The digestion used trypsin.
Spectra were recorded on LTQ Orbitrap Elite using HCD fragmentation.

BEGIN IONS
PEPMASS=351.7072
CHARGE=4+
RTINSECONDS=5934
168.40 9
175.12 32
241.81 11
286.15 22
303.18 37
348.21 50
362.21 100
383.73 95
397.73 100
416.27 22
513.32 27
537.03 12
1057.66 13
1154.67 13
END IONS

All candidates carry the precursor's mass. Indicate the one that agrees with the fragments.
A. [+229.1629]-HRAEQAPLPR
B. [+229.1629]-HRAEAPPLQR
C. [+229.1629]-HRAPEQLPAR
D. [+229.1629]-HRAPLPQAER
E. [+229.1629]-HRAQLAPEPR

B: [+229.1629]-HRAEAPPLQR. In terms of matched b and y ions, the counts are 3 for A, 7 for B, 1 for C, 1 for D and 1 for E.

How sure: firm, 99%
Fragment ions: 397.73 b5++, 362.21 b4++, 303.18 y2+, 175.12 y1+, 513.32 y4+, 416.27 y3+, 286.15 y2-NH3+, 241.81 b4+++